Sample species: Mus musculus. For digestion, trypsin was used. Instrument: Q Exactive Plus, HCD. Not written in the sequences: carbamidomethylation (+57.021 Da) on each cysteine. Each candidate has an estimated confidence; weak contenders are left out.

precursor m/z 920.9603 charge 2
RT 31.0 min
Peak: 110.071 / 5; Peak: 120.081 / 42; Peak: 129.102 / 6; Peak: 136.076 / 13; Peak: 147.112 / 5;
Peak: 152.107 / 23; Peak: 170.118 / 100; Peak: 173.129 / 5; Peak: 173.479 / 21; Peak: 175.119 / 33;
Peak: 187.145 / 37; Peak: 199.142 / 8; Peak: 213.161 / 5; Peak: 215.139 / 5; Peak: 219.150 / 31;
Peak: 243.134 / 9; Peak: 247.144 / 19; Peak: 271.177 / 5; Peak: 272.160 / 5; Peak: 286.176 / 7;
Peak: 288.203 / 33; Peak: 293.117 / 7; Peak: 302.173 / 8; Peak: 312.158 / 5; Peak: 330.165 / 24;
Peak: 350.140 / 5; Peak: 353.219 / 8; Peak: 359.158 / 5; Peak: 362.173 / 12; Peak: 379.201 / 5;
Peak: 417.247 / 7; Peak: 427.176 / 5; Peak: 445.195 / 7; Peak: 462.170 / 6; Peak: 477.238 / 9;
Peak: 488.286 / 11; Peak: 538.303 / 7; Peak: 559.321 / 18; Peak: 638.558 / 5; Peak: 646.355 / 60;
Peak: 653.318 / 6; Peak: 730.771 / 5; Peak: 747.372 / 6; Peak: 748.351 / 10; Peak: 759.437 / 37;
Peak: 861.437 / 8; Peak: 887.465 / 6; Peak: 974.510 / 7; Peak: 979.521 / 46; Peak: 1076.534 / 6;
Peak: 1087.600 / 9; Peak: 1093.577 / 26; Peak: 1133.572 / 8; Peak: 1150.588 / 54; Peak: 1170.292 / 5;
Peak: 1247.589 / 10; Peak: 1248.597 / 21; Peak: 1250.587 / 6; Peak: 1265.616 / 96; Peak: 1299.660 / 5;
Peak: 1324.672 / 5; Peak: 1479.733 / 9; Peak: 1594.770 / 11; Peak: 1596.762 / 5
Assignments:
* 175.119 = y1+ +R
* 288.203 = y2+ +L
* 417.247 = y3+ +E
* 488.286 = y4+ +A
* 559.321 = y5+ +A
* 646.355 = y6+ +S
* 759.437 = y7+ +I
* 979.521 = y9+ +GY
* 1093.577 = y10+ +N
* 1150.588 = y11+ +G
* 1265.616 = y12+ +D
* 1479.733 = y13+ +K[hydroxyisobutyryl]
* 1594.770 = y14+ +D
* 247.144 = b2+ +VF
* 362.173 = b3+ +D
* 748.351 = b6+ +K[hydroxyisobutyryl]DG
* 271.177 = y2-NH3+
* 1076.534 = y10-NH3+
* 1133.572 = y11-NH3+
* 1247.589 = y12-H2O+
* 1248.597 = y12-NH3+
* 219.150 = a2+
* 215.139 = int(EL-CO)
* 243.134 = int(EL)
* 272.160 = int(ISA)
* 302.173 = int(DK[hydroxyisobutyryl]-CO)
* 330.165 = int(DK[hydroxyisobutyryl])
* 359.158 = int(SAAE)
* 445.195 = int(DK[hydroxyisobutyryl]D)
* 477.238 = int(FDK[hydroxyisobutyryl])
* 120.081 = imm. F
* 136.076 = imm. Y
Proposed sequence: VFDK[hydroxyisobutyryl]DGNGYISAAELR, 0.90
Mods: hydroxyisobutyrylation on K4
Formula: C81H125N21O28
Cleavages seen: 13 of 15